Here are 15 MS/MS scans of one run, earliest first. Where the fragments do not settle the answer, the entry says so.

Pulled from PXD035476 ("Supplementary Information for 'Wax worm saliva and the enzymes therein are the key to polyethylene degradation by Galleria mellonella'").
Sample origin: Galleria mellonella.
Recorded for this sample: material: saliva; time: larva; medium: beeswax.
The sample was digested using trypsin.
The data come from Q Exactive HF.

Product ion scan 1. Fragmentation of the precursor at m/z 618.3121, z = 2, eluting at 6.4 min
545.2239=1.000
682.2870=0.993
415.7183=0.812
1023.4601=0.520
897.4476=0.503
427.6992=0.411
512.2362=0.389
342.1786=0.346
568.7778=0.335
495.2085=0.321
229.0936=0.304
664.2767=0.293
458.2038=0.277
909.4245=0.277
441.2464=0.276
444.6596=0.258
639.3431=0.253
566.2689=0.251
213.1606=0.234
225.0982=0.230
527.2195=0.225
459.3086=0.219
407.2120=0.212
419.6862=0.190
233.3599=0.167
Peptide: VINNLHSSTGGH
Assignment confidence: 99%
Alternatives: n/a
Elemental formula: C51H82N18O18 | Order not shown by the fragments: S8-H12
Annotated peaks: 458.2038 (y5), 545.2239 (y6), 682.2870 (y7), 909.4245 (y9), 1023.4601 (y10), 512.2362 (y10++), 568.7778 (y11++), 213.1606 (b2), 441.2464 (b4), 527.2195 (y6-H2O), 664.2767 (y7-H2O), 225.0982 (internal HS), 229.0936 (internal NN), 342.1786 (internal INN)

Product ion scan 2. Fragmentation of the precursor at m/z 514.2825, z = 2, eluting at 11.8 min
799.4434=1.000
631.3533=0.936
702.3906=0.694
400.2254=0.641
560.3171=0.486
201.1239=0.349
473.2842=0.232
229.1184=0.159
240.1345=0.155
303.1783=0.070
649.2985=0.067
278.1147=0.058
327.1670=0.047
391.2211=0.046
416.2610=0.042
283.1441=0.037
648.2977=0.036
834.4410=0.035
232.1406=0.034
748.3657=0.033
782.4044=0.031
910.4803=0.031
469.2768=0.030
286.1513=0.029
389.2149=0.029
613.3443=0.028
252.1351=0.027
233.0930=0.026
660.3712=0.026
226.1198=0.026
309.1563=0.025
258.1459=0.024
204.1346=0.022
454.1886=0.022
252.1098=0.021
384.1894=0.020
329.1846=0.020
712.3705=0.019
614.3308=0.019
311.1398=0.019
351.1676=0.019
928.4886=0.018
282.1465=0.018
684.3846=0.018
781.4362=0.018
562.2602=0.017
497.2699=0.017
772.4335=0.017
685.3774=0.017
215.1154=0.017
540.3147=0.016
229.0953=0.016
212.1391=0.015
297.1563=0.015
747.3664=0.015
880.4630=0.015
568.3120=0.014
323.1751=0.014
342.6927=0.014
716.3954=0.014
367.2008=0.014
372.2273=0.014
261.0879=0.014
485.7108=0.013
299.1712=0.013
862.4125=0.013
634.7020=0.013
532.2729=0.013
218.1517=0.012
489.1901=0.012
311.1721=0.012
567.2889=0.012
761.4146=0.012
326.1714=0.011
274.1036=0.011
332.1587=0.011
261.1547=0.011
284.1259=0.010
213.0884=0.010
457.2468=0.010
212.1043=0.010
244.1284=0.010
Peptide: VEPAASGLAGR
Assignment confidence: 75%
Alternatives: n/a
Annotated peaks: 232.1406 (y2), 303.1783 (y3), 416.2610 (y4), 473.2842 (y5), 560.3171 (y6), 631.3533 (y7), 702.3906 (y8), 799.4434 (y9), 400.2254 (y9++), 928.4886 (y10), 229.1184 (b2), 326.1714 (b3), 215.1154 (y2-NH3), 286.1513 (y3-NH3), 613.3443 (y7-H2O), 614.3308 (y7-NH3), 684.3846 (y8-H2O), 342.6927 (y8-H2O++), 781.4362 (y9-H2O), 391.2211 (y9-H2O++), 910.4803 (y10-H2O), 201.1239 (a2), 240.1345 (internal PAA), 258.1459 (internal SGL), 299.1712 (internal GLAG), 327.1670 (internal PAAS), 329.1846 (internal ASGL), 384.1894 (internal PAASG), 497.2699 (internal PAASGL)

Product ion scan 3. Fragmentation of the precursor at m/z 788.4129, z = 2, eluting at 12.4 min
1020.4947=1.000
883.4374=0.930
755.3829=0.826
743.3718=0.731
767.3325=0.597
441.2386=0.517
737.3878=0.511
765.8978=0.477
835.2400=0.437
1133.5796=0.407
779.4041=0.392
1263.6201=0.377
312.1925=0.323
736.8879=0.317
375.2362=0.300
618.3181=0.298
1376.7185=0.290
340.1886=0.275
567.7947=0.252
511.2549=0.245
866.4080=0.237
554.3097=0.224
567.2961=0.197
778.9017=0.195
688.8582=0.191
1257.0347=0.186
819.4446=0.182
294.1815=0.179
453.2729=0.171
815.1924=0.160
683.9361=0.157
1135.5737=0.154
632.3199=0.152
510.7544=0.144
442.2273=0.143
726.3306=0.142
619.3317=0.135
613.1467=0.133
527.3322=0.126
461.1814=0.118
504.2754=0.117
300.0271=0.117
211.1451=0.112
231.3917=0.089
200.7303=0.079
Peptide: TPLELHQHNESLR isolated at M+2
Assignment confidence: 99%
Alternatives: n/a
Elemental formula: C67H108N22O22 | Order not shown by the fragments: P2-L3, S11-R13
Annotated peaks: 375.2362 (y3), 504.2754 (y4), 618.3181 (y5), 755.3829 (y6), 883.4374 (y7), 442.2273 (y7++), 1020.4947 (y8), 510.7544 (y8++), 1133.5796 (y9), 567.2961 (y9++), 736.8879 (y12++), 312.1925 (b3), 441.2386 (b4), 554.3097 (b5), 819.4446 (b7), 866.4080 (y7-NH3), 294.1815 (b3-H2O), 778.9017 (precursor-NH3++), 211.1451 (internal PL), 340.1886 (internal PLE), 453.2729 (internal PLEL), 511.2549 (y8++ iso1), 567.7947 (y9++ iso1), 737.3878 (y12++ iso1), 779.4041 (precursor-NH3++ iso1)

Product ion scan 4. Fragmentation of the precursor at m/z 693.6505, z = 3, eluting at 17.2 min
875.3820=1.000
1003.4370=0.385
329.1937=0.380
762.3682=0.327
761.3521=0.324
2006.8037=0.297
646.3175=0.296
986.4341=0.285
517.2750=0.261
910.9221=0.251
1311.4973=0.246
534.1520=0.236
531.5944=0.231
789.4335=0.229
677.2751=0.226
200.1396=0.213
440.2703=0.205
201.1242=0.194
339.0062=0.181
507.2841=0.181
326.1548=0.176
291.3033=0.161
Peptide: VENADTSTGSLQNDESTGPR isolated at M+1
Assignment confidence: 90%
Alternatives: n/a
Elemental formula: C81H132N26O38 | Order not shown by the fragments: V1-G9, S10-L11, Q12-N13, S16-T17, G18-R20
Annotated peaks: 329.1937 (y3), 517.2750 (y5), 646.3175 (y6), 761.3521 (y7), 1003.4370 (y9), 875.3820 (b9), 986.4341 (y9-NH3), 201.1242 (a2)

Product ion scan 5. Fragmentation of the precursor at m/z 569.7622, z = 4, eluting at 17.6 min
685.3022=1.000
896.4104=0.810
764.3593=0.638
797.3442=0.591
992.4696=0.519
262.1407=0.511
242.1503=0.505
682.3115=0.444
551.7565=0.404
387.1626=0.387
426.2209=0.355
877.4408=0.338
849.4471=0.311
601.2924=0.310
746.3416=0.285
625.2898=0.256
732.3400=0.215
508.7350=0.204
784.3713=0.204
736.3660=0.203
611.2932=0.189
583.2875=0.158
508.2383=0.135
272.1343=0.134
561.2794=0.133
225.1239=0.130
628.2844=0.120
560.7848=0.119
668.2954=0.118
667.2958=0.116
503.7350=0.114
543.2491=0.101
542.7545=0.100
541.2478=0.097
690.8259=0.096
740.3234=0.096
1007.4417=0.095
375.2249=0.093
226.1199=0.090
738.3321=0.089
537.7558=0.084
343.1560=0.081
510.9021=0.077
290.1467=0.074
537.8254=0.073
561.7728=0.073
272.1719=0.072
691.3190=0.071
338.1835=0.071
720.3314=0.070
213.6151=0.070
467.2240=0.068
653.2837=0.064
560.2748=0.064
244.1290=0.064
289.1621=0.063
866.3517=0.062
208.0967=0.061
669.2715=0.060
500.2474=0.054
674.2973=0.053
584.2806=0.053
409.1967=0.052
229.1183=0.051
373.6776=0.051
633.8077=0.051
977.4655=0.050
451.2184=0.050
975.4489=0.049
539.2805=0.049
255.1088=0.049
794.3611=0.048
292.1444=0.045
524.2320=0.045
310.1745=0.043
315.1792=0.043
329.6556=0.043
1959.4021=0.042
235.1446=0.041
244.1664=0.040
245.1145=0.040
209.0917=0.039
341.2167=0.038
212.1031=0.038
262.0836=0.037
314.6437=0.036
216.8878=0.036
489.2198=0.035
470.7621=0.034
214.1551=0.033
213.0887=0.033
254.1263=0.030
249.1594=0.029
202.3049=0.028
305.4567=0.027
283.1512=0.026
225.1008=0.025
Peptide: DRN[Deamidated]NRPFNSFNQVGSDHNR isolated at M+1
Assignment confidence: 75%
Alternatives: DRN[Deamidated]NRPFNSFNQ[Deamidated]VGSDHNR (10%)
The 1 Da shift has two readings: isotope or deamidation.
Annotated peaks, taking the likeliest candidate: 289.1621 (y2), 426.2209 (y3), 213.6151 (y3++), 541.2478 (y4), 628.2844 (y5), 314.6437 (y5++), 685.3022 (y6), 343.1560 (y6++), 784.3713 (y7), 272.1343 (b2), 387.1626 (b3), 451.2184 (b7++), 508.2383 (b8++), 551.7565 (b9++), 625.2898 (b10++), 682.3115 (b11++), 746.3416 (b12++), 409.1967 (y3-NH3), 667.2958 (y6-H2O), 254.1263 (b2-H2O), 255.1088 (b2-NH3), 542.7545 (b9-H2O++), 226.1199 (internal VGS-H2O), 244.1290 (internal VGS), 508.7350 (b8++ iso1), 668.2954 (y6-H2O iso1)

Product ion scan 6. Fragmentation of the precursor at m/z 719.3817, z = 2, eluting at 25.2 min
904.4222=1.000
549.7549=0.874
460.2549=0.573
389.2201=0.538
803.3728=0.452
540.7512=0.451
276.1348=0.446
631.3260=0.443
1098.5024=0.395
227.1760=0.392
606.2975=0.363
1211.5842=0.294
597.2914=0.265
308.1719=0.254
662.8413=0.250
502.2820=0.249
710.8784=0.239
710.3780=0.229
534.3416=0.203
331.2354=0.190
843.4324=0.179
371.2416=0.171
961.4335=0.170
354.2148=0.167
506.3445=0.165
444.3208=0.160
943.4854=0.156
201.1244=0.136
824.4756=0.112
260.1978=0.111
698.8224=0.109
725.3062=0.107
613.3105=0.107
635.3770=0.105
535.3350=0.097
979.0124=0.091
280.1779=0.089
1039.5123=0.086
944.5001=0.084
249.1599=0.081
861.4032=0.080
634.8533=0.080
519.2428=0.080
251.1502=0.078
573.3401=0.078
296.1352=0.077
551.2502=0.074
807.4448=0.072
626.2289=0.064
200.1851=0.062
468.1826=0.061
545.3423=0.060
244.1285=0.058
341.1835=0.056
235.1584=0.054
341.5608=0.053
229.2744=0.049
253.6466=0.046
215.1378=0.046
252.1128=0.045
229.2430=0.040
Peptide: ILLH[Carbamidomethyl]TGDEMPVR
Assignment confidence: 75%
Alternatives: n/a
Annotated peaks: 371.2416 (y3), 502.2820 (y4), 631.3260 (y5), 803.3728 (y7), 904.4222 (y8), 1098.5024 (y9), 549.7549 (y9++), 1211.5842 (y10), 606.2975 (y10++), 662.8413 (y11++), 227.1760 (b2), 534.3416 (b4), 807.4448 (b7), 354.2148 (y3-NH3), 613.3105 (y5-H2O), 540.7512 (y9-H2O++), 597.2914 (y10-H2O++), 506.3445 (a4), 710.3780 (precursor-H2O++), 280.1779 (internal LH[Carbamidomethyl]-CO), 296.1352 (internal H[Carbamidomethyl]T), 308.1719 (internal LH[Carbamidomethyl]), 468.1826 (internal H[Carbamidomethyl]TGD), 710.8784 (precursor-H2O++ iso1)

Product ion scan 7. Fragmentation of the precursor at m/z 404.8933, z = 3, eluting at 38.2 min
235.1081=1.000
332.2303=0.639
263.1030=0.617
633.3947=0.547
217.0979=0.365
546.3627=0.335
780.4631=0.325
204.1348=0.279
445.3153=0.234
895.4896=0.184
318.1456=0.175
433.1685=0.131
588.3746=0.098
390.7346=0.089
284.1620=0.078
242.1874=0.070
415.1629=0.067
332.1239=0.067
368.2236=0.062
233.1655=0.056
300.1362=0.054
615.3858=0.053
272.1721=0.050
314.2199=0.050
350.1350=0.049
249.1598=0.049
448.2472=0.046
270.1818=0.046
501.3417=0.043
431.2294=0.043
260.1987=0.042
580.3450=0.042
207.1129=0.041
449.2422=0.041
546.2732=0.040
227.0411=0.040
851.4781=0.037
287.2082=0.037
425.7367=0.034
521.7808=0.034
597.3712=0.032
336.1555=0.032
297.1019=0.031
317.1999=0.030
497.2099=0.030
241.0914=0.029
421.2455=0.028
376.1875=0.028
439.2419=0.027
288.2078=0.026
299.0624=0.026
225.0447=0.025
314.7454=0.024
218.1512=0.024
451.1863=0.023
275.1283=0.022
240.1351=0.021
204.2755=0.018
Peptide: GLFDFSTIKK[Carbamidomethyl]
Assignment confidence: 50%
Alternatives: GLFDFSTIK[Carbamidomethyl]K (25%)
Localization is not certain.
Annotated peaks, taking the likeliest candidate: 204.1348 (y1), 332.2303 (y2), 445.3153 (y3), 546.3627 (y4), 633.3947 (y5), 317.1999 (y5++), 780.4631 (y6), 390.7346 (y6++), 895.4896 (y7), 448.2472 (y7++), 521.7808 (y8++), 314.2199 (y2-H2O), 615.3858 (y5-H2O), 439.2419 (y7-H2O++), 207.1129 (internal FS-CO), 217.0979 (internal FS-H2O), 235.1081 (internal FS), 242.1874 (internal IK), 263.1030 (internal FD), 318.1456 (internal FST-H2O), 332.1239 (internal DFS-H2O), 336.1555 (internal FST), 350.1350 (internal DFS), 376.1875 (internal LFD), 449.2422 (internal FSTI), 451.1863 (internal DFST)

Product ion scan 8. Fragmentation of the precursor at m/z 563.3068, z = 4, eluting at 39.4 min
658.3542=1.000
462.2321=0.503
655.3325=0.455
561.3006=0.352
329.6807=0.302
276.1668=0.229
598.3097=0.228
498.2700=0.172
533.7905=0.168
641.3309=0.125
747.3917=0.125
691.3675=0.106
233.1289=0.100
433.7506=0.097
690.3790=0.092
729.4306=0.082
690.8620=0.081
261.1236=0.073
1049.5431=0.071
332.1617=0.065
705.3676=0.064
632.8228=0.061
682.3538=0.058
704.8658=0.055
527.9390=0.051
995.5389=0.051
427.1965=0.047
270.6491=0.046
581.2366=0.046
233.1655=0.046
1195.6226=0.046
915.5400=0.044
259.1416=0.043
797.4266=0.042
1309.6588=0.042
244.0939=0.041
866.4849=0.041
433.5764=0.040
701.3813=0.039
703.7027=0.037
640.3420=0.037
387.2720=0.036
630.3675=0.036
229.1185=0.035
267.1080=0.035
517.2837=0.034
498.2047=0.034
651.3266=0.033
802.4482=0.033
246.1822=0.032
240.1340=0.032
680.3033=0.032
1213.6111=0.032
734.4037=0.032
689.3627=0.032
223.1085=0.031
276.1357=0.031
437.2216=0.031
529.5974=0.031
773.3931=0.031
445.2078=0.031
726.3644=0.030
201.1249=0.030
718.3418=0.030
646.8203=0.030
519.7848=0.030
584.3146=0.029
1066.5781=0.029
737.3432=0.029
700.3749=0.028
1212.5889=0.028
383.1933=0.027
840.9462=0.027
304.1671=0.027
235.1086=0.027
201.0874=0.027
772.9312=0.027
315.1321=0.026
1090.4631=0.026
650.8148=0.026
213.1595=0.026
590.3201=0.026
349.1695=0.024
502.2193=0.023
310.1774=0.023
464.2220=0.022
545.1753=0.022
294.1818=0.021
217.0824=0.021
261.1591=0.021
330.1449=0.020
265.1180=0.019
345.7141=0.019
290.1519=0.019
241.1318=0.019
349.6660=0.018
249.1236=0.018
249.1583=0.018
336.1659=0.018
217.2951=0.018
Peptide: [Carbamidomethyl]-LAPYAKLVHEAENVPVGETR
Assignment confidence: 25%
Alternatives: LAPYAK[Carbamidomethyl]LVHEAENVPVGETR (5%)
Localization is not certain.
Annotated peaks, taking the likeliest candidate: 276.1668 (y2), 462.2321 (y4), 561.3006 (y5), 658.3542 (y6), 329.6807 (y6++), 747.3917 (b13++), 259.1416 (y2-NH3), 445.2078 (y4-NH3), 223.1085 (y4-NH3++), 640.3420 (y6-H2O), 641.3309 (y6-NH3), 201.0874 (internal EA), 213.1595 (internal LV), 233.1289 (internal PY-CO), 235.1086 (internal YA), 244.0939 (internal EN), 261.1236 (internal PY), 267.1080 (internal HE), 315.1321 (internal AEN), 332.1617 (internal APY), 383.1933 (internal PVGE)

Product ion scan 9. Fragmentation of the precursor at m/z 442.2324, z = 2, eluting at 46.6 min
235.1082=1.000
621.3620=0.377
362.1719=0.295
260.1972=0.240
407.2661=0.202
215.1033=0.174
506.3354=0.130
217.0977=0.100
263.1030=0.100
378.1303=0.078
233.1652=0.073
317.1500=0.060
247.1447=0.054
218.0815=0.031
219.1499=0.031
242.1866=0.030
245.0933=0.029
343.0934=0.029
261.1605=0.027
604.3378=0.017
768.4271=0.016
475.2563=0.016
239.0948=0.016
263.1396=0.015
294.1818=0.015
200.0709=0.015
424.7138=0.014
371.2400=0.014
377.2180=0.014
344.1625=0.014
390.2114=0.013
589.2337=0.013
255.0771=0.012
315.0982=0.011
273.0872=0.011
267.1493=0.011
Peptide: DFDVFLK
Assignment confidence: 99%
Alternatives: n/a
Elemental formula: C43H62N8O12 | Order not shown by the fragments: L6-K7
Annotated peaks: 260.1972 (y2), 407.2661 (y3), 506.3354 (y4), 621.3620 (y5), 768.4271 (y6), 263.1030 (b2), 378.1303 (b3), 242.1866 (y2-H2O), 604.3378 (y5-NH3), 245.0933 (b2-H2O), 235.1082 (a2), 215.1033 (internal DV), 219.1499 (internal VF-CO), 233.1652 (internal FL-CO), 247.1447 (internal VF), 261.1605 (internal FL), 362.1719 (internal FDV), 475.2563 (internal DVFL)

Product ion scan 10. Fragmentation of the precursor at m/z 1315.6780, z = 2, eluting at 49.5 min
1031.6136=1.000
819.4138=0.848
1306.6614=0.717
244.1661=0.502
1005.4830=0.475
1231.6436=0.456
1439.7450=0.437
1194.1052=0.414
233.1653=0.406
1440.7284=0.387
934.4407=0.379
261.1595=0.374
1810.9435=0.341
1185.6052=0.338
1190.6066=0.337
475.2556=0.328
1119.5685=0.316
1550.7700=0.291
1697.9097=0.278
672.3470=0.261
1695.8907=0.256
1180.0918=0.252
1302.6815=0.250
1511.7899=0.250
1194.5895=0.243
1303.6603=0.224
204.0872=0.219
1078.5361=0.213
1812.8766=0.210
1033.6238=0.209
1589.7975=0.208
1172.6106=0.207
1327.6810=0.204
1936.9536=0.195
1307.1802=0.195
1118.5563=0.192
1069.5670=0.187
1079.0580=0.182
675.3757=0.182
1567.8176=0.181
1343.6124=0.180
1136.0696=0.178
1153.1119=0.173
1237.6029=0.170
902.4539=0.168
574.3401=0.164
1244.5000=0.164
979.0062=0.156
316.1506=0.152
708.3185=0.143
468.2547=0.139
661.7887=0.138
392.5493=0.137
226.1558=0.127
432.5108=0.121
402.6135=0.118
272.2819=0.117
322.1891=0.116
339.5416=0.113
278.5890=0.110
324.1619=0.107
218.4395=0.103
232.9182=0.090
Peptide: FLVDVTGSDKQHALIADFGFSHPK isolated at M+1
Assignment confidence: 99%
Alternatives: n/a
Elemental formula: C121H181N31O35 | Order not shown by the fragments: F1-L2, V3-D4, V5-T6, G7-S8, G19-F20, S21-H22, P23-K24
Annotated peaks: 244.1661 (y2), 468.2547 (y4), 672.3470 (y6), 1005.4830 (y9), 1118.5563 (y10), 1231.6436 (y11), 1302.6815 (y12), 1439.7450 (y13), 1567.8176 (y14), 261.1595 (b2), 475.2556 (b4), 675.3757 (b6), 819.4138 (b8), 934.4407 (b9), 1190.6066 (b11), 1327.6810 (b12), 1511.7899 (b14), 1695.8907 (b16), 1810.9435 (b17), 226.1558 (y2-H2O), 1550.7700 (y14-NH3), 1936.9536 (y18-H2O), 1172.6106 (b11-H2O), 233.1653 (a2), 1306.6614 (precursor-NH3++), 316.1506 (internal DVT), 322.1891 (internal HAL), 1119.5685 (y10 iso1)

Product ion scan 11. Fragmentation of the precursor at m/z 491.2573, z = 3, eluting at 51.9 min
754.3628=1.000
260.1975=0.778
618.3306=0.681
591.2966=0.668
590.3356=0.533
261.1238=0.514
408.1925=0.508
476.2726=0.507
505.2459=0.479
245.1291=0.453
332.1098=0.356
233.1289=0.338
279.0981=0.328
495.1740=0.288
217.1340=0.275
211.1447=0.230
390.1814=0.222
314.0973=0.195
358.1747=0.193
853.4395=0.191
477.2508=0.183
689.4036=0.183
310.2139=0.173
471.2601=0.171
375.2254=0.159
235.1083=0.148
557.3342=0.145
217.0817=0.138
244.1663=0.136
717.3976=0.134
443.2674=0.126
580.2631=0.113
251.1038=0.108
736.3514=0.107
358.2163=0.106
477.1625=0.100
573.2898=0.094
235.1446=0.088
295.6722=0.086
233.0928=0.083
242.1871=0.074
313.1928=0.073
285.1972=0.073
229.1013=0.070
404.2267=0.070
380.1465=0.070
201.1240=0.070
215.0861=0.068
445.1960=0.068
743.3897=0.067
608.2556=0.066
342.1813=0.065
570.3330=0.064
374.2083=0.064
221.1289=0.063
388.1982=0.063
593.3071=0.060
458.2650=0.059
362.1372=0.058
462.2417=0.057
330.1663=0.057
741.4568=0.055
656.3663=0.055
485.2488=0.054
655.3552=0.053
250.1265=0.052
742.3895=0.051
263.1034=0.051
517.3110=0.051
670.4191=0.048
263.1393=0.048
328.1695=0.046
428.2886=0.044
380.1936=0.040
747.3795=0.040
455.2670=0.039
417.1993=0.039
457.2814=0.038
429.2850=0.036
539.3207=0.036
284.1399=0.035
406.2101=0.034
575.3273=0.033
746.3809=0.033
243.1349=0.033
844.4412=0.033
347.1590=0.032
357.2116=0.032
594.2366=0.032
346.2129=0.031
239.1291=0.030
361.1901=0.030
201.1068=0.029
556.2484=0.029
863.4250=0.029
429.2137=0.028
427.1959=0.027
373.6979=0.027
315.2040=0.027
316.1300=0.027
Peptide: FPYPIVYDTDLK isolated at M+1
Assignment confidence: 99%
Alternatives: n/a
Elemental formula: C72H103N13O20 | Order not shown by the fragments: F1-P2, L11-K12
Annotated peaks: 260.1975 (y2), 375.2254 (y3), 476.2726 (y4), 591.2966 (y5), 754.3628 (y6), 853.4395 (y7), 245.1291 (b2), 408.1925 (b3), 505.2459 (b4), 618.3306 (b5), 717.3976 (b6), 242.1871 (y2-H2O), 357.2116 (y3-H2O), 458.2650 (y4-H2O), 573.2898 (y5-H2O), 736.3514 (y6-H2O), 390.1814 (b3-H2O), 217.1340 (a2), 380.1936 (a3), 477.2508 (a4), 590.3356 (a5), 689.4036 (a6), 485.2488 (precursor-NH3+++), 211.1447 (internal PI), 217.0817 (internal DT), 233.1289 (internal PY-CO), 235.1446 (internal VY-CO), 251.1038 (internal YD-CO), 261.1238 (internal PY), 263.1393 (internal VY), 279.0981 (internal YD), 310.2139 (internal PIV), 314.0973 (internal DTD-H2O), 330.1663 (internal TDL), 332.1098 (internal DTD), 358.1747 (internal PYP), 362.1372 (internal YDT-H2O), 374.2083 (internal YPI), 380.1465 (internal YDT), 445.1960 (internal DTDL), 471.2601 (internal PYPI), 495.1740 (internal YDTD), 570.3330 (internal PYPIV)

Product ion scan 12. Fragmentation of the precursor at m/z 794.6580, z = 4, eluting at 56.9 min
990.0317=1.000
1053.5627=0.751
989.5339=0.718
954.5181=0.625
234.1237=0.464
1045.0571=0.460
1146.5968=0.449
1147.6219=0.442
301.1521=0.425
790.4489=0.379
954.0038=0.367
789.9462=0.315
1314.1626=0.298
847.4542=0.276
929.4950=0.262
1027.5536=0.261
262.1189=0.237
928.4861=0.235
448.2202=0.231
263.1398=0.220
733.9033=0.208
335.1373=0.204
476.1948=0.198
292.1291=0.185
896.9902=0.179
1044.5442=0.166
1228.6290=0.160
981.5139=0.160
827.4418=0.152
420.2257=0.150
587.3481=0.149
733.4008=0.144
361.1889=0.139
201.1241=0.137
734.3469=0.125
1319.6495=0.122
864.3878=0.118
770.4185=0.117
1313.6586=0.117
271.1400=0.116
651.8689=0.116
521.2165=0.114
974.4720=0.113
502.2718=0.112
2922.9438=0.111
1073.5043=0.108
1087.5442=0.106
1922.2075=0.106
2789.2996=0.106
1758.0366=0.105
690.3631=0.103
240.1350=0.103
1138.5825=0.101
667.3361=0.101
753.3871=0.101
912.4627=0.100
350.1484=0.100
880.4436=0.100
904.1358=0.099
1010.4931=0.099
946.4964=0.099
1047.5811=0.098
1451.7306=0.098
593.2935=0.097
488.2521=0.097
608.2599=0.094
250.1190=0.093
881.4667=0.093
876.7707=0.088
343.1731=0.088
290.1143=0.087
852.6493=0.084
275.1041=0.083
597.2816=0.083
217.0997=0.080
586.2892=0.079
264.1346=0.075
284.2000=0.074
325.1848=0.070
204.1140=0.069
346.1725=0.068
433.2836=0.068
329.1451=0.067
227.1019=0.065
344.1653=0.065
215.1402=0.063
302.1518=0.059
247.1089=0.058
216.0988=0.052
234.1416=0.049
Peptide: SVNFVGNYWQANVDLYEKVPQRNYLR isolated at M+3
Assignment confidence: 75%
Alternatives: SVNFVGN[Deamidated]YWQANVDLYEKVPQRNYLR isolated at M+2 (20%)
The 1 Da shift has two readings: isotope or deamidation.
Annotated peaks, taking the likeliest candidate: 587.3481 (y9++), 651.8689 (y10++), 733.4008 (y11++), 789.9462 (y12++), 847.4542 (y13++), 896.9902 (y14++), 954.0038 (y15++), 989.5339 (y16++), 1053.5627 (y17++), 1146.5968 (y18++), 1313.6586 (y21++), 301.1521 (b3), 448.2202 (b4), 929.4950 (y7-NH3), 1044.5442 (y17-H2O++), 1045.0571 (y17-NH3++), 864.3878 (b8-NH3), 420.2257 (a4), 271.1400 (internal VGN), 329.1451 (internal NVD), 335.1373 (internal GNY), 361.1889 (internal VNF), 521.2165 (internal GNYW), 733.9033 (y11++ iso1), 790.4489 (y12++ iso1), 990.0317 (y16++ iso1), 1314.1626 (y21++ iso1)

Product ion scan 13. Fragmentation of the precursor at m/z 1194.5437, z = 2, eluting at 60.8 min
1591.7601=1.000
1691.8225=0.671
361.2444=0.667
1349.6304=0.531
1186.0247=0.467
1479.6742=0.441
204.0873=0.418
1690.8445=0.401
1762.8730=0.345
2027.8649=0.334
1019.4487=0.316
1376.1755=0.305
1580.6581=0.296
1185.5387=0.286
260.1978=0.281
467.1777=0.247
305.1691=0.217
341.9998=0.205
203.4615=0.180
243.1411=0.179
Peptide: STYDC[Carbamidomethyl]AVLEFQEDNLGYTLK with a sodium ion in place of a proton (+21.982 Da) (unlocalised)
Assignment confidence: 40%
Alternatives: n/a
Annotated peaks: 260.1978 (y2), 361.2444 (y3), 1349.6304 (y11), 1591.7601 (y13), 1690.8445 (y14), 467.1777 (b4), 1185.5387 (precursor-H2O++), 1186.0247 (precursor-NH3++)

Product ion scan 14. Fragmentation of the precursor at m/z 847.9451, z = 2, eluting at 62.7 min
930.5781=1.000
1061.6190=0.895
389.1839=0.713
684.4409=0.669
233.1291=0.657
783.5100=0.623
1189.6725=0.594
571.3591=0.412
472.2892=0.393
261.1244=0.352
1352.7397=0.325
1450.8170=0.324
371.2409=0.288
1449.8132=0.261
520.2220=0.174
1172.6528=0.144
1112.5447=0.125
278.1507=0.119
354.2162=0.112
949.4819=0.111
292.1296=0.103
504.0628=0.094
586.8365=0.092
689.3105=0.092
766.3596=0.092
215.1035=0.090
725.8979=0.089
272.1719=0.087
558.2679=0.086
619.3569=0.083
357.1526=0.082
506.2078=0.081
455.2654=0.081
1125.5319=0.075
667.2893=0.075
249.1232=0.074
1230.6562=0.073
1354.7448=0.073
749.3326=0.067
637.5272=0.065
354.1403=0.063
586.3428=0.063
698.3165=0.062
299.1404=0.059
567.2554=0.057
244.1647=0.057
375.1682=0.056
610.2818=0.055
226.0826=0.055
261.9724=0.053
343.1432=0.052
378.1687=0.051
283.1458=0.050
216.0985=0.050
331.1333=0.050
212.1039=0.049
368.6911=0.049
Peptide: GGMPYQMFVIVTPVR
Assignment confidence: 99%
Alternatives: n/a
Elemental formula: C78H123N19O19S2 | Order not shown by the fragments: G1-P4, P13-R15
Annotated peaks: 371.2409 (y3), 472.2892 (y4), 571.3591 (y5), 684.4409 (y6), 783.5100 (y7), 930.5781 (y8), 1061.6190 (y9), 1189.6725 (y10), 1352.7397 (y11), 343.1432 (b4), 506.2078 (b5), 354.2162 (y3-NH3), 455.2654 (y4-NH3), 1172.6528 (y10-NH3), 586.3428 (y10-H2O++), 233.1291 (internal PY-CO), 261.1244 (internal PY), 292.1296 (internal YQ), 389.1839 (internal PYQ), 520.2220 (internal MPYQ), 667.2893 (internal PYQMF), 766.3596 (internal PYQMFV)

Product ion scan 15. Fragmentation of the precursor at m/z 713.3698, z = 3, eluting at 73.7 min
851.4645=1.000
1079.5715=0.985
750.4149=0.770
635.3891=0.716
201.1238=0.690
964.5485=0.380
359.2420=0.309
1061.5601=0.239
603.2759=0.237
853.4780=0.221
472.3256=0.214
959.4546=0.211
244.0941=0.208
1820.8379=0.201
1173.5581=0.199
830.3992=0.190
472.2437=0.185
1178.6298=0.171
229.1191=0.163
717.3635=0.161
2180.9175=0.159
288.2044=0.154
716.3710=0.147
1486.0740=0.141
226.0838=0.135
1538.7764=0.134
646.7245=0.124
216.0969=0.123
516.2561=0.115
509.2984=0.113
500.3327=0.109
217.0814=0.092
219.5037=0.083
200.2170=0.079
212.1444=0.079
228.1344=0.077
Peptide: DIKDMINEVDLTDYLAIR isolated at M+1
Assignment confidence: 99%
Alternatives: n/a
Elemental formula: C93H153N23O32S | Order not shown by the fragments: D1-I2, K3-D4, I17-R18
Annotated peaks: 288.2044 (y2), 359.2420 (y3), 472.3256 (y4), 635.3891 (y5), 750.4149 (y6), 851.4645 (y7), 964.5485 (y8), 1079.5715 (y9), 1178.6298 (y10), 229.1191 (b2), 472.2437 (b4), 603.2759 (b5), 716.3710 (b6), 830.3992 (b7), 959.4546 (b8), 1173.5581 (b10), 1061.5601 (y9-H2O), 201.1238 (a2), 216.0969 (internal NE-CO), 217.0814 (internal TD), 226.0838 (internal NE-H2O), 228.1344 (internal IN), 244.0941 (internal NE)